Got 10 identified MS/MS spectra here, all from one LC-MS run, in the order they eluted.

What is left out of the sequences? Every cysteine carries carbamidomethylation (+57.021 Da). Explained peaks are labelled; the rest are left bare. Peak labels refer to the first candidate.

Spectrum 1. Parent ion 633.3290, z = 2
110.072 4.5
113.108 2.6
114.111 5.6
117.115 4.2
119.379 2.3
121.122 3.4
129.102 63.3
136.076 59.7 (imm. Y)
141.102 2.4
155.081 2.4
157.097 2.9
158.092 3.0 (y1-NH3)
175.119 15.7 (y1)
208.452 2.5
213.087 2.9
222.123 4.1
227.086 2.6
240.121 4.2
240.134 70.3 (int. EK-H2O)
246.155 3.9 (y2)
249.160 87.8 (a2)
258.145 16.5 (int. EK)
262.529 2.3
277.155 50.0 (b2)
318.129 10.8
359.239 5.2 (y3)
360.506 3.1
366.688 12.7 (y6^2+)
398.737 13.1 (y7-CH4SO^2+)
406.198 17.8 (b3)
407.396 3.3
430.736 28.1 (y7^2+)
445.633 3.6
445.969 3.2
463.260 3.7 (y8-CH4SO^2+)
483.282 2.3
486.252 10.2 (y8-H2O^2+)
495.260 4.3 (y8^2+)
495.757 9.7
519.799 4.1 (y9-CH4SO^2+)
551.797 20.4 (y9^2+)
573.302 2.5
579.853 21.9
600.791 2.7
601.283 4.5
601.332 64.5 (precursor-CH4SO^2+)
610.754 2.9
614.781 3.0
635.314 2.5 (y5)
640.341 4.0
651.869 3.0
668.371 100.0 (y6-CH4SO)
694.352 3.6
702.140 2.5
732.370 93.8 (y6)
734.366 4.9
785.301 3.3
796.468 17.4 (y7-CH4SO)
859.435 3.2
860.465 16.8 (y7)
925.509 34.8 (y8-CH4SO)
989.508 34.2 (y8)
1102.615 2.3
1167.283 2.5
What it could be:
- YLEKPM[+15.9949]EIAR (99%)
Modified residues: oxidation on M6
Monoisotopic mass: 1264.6486 Da
Intensity explained: 79%
Bond coverage: 8 of 9
Organism: Homo sapiens

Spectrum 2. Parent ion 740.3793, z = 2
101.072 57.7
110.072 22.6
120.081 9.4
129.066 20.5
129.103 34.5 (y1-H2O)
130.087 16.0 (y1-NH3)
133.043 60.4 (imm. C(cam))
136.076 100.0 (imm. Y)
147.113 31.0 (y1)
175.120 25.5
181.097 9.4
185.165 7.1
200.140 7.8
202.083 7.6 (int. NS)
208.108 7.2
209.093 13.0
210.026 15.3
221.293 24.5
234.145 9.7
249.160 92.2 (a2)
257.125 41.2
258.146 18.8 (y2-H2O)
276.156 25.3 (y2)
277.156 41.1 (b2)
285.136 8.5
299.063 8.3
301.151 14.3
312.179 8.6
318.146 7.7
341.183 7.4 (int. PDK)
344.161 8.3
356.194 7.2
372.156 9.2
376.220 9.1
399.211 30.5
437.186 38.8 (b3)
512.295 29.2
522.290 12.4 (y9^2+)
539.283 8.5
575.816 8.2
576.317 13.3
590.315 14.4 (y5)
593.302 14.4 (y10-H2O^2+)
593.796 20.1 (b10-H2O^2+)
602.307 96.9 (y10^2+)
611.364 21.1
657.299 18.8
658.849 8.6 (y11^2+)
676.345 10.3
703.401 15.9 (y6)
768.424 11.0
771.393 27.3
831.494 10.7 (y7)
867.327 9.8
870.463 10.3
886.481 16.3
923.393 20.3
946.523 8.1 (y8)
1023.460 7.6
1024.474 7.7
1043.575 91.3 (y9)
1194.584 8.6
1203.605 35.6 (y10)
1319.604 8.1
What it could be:
- YICPDKINSIEK (99%)
Modified residues: only the fixed ones
Monoisotopic mass: 1478.7439 Da
Intensity explained: 56%
Bond coverage: 9 of 11
Organism: Homo sapiens

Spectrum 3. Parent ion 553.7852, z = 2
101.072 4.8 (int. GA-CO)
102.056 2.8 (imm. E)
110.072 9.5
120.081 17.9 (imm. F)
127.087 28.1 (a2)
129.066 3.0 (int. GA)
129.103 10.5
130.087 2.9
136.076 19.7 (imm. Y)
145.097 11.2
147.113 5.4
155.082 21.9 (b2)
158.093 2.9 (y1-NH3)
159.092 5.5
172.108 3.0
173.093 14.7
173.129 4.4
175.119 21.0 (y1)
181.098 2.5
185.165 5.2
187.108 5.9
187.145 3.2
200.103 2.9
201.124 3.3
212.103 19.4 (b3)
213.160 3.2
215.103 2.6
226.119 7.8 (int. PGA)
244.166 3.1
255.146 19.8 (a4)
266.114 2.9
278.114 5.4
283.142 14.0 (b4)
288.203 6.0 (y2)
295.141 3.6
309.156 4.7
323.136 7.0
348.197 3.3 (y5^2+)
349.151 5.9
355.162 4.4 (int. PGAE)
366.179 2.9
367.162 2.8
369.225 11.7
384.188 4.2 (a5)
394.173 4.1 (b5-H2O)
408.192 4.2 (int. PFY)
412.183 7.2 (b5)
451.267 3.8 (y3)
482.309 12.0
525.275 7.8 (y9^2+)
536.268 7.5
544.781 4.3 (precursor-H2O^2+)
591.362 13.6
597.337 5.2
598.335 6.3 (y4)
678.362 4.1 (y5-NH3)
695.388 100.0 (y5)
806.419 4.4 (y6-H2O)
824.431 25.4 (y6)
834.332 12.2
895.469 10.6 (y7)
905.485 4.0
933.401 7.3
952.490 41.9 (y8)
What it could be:
- GPGAEPFYIR (99%)
Modified residues: none
Monoisotopic mass: 1105.5556 Da
Intensity explained: 67%
Bond coverage: 9 of 9
Organism: Homo sapiens

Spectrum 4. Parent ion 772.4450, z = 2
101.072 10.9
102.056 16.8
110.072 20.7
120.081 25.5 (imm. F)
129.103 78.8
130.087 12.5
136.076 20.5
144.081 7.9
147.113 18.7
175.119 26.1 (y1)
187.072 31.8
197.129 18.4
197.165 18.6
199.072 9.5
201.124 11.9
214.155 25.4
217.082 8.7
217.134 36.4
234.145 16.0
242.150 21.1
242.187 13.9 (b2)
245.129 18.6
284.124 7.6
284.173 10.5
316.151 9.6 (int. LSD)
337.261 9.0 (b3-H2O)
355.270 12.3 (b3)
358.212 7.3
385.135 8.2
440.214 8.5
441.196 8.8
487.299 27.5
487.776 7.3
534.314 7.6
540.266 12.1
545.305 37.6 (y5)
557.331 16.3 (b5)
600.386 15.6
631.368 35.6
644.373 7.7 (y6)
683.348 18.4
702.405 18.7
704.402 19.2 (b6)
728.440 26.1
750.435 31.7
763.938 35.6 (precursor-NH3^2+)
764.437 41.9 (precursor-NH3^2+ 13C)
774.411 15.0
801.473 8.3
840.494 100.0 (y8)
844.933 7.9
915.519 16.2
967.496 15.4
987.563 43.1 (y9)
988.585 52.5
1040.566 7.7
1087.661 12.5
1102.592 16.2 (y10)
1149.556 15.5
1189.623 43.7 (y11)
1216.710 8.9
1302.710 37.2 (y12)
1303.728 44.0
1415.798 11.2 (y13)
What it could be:
- KLLSDFPVVPTATR (99%)
Modified residues: none
Monoisotopic mass: 1542.8770 Da
Intensity explained: 37%
Bond coverage: 9 of 13
Organism: Homo sapiens

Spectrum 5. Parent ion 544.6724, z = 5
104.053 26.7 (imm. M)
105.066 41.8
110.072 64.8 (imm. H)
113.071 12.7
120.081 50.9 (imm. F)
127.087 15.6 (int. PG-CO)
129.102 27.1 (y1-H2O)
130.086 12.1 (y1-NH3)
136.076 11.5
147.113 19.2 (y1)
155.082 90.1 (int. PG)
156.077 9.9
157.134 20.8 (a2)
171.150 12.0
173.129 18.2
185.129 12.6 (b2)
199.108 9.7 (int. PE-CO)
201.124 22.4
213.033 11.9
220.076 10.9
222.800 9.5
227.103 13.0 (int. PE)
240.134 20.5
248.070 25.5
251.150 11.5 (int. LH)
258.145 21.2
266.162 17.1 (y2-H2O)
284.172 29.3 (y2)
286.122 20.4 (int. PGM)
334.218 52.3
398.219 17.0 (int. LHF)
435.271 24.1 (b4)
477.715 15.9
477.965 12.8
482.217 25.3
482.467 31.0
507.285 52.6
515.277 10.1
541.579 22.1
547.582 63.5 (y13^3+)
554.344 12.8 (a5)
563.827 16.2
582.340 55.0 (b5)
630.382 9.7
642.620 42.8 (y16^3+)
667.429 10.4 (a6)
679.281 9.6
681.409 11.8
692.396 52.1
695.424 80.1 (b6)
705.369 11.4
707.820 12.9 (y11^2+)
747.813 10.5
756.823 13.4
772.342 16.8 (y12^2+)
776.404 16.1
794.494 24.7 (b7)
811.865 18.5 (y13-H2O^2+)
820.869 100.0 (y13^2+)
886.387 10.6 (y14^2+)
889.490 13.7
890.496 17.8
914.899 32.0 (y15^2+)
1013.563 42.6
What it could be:
- AILHFIVPGMPEESREDTEFHHK (99%)
Modified residues: none
Monoisotopic mass: 2718.3224 Da
Intensity explained: 59%
Bond coverage: 12 of 22
Organism: Homo sapiens

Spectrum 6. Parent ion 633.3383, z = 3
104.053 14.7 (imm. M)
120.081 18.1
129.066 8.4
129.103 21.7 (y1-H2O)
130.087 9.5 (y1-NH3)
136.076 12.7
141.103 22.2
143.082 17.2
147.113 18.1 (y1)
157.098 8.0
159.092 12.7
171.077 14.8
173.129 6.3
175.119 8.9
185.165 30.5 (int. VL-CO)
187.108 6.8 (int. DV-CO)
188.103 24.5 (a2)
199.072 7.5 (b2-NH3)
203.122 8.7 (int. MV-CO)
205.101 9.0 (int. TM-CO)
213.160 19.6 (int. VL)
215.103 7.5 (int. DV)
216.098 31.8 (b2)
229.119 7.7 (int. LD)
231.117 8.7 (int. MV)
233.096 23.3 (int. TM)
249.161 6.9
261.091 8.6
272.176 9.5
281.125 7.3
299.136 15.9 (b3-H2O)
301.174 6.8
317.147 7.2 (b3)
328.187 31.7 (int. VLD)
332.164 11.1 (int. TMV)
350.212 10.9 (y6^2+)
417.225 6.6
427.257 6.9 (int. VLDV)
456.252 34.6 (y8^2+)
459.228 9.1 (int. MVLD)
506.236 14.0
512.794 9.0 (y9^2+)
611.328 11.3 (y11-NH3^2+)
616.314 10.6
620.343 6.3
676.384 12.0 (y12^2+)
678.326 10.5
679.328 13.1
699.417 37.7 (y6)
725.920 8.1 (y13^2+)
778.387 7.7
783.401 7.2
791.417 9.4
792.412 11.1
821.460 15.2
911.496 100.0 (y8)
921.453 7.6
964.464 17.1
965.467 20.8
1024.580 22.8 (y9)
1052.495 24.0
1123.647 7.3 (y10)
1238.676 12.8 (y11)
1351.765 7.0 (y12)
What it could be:
- NTTMVLDVLPDARPVEK (99%)
Modified residues: none
Monoisotopic mass: 1896.9979 Da
Intensity explained: 63%
Bond coverage: 10 of 16
Organism: Homo sapiens

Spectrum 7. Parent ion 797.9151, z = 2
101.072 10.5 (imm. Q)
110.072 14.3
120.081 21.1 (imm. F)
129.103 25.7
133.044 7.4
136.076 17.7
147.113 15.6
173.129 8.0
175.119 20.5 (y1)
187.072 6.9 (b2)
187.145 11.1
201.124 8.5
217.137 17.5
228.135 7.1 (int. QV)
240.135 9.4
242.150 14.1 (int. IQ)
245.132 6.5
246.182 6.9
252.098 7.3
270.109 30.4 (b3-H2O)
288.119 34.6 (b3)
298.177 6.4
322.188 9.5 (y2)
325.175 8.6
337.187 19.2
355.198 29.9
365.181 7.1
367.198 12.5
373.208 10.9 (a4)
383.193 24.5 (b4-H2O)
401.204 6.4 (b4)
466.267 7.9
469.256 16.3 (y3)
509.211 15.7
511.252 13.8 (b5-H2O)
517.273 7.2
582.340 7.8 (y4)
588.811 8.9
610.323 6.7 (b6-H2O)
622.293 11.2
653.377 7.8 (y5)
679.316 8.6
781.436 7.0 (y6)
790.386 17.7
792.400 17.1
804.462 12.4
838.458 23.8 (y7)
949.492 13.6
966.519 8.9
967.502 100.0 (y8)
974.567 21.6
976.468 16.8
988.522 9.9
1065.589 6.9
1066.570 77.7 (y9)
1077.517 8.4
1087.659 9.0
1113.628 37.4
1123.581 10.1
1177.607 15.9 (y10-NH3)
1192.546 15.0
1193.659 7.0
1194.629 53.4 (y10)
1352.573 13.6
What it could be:
- EGTIQVQ[+0.9840]GQALFFR (99%)
Modified residues: deamidation on Q7
Monoisotopic mass: 1593.8151 Da
Intensity explained: 50%
Bond coverage: 12 of 13
Organism: Homo sapiens

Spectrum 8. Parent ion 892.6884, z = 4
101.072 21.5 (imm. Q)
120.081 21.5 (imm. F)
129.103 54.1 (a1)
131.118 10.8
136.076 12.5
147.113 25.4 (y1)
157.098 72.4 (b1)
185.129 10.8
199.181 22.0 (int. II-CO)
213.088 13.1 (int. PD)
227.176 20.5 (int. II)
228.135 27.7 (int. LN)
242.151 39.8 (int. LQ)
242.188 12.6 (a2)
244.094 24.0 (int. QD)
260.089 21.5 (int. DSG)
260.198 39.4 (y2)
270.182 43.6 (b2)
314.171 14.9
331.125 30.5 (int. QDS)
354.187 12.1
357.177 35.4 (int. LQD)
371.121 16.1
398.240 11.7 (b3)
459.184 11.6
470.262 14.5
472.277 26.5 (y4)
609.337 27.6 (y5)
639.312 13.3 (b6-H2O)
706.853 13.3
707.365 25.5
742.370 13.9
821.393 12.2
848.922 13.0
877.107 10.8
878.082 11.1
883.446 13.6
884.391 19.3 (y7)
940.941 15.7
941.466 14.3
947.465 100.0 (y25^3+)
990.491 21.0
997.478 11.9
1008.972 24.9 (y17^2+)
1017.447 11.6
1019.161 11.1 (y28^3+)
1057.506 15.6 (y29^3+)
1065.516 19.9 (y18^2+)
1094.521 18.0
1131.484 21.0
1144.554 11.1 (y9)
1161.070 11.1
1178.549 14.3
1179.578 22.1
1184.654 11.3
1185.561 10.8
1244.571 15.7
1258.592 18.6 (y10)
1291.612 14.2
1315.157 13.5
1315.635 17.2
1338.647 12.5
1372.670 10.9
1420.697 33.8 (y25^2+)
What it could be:
- [+43.0058]-LLQDSGAPDGTLNIIHGQHEAVNFICDHPDIK (90%)
Modified residues: carbamylation on the N-terminus
Monoisotopic mass: 3566.7212 Da
Intensity explained: 64%
Bond coverage: 14 of 31
Organism: Homo sapiens

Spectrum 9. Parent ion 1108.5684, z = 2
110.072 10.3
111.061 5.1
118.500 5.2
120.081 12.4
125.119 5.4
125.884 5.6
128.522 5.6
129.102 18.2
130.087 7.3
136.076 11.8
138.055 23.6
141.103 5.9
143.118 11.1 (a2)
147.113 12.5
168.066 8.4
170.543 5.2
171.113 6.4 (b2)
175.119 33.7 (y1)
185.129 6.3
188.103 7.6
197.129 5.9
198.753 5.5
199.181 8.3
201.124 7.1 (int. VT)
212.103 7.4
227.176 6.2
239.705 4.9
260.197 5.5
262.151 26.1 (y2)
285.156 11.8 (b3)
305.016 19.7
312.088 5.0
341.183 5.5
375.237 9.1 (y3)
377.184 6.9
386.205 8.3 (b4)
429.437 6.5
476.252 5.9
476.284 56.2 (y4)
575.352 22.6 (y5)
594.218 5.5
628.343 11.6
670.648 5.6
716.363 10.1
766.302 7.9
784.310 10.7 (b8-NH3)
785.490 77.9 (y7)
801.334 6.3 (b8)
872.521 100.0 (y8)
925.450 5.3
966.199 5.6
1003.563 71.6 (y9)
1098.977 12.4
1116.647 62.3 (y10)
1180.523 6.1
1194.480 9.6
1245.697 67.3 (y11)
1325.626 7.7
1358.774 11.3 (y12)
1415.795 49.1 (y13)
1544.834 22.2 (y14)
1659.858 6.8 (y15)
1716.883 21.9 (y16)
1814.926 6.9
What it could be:
- AVNTNGDEGLELMSPIVTISR (99%)
Modified residues: none
Monoisotopic mass: 2215.1154 Da
Intensity explained: 67%
Bond coverage: 18 of 20
Organism: Homo sapiens

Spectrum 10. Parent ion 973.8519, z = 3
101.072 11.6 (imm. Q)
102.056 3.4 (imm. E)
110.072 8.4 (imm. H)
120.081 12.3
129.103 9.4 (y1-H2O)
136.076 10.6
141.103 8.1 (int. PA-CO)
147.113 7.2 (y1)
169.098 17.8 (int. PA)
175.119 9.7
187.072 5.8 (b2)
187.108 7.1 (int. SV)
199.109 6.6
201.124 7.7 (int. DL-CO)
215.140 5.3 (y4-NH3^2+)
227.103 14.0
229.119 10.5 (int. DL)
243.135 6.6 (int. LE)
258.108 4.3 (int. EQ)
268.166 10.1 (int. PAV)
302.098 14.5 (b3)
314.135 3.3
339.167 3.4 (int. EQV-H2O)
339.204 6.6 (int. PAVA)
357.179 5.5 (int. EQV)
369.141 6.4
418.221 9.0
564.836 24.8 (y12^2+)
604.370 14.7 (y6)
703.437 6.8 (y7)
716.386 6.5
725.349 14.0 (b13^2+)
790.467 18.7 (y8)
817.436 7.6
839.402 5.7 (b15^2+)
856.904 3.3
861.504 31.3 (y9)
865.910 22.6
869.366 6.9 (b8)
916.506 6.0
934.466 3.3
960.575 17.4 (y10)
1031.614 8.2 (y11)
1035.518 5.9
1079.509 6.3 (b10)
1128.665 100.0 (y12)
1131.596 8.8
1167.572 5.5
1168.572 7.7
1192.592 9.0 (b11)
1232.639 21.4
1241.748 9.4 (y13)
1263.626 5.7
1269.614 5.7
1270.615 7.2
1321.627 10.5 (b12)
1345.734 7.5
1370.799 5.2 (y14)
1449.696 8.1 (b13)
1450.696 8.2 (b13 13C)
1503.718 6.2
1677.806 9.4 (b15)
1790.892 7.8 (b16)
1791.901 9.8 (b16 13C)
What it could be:
- GEDLTSEHPLLEQVELPAVASVSASVIK isolated at M+1 (90%)
Modified residues: none
Monoisotopic mass: 2917.5284 Da
Intensity explained: 71%
Bond coverage: 17 of 27
Organism: Homo sapiens

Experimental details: Species of origin: Homo sapiens. Sample details: material: kidney tissue; method: LC-MS/MS, Q Exactive HF. Peptides were produced with trypsin as the protease. Fragmentation was done with HCD.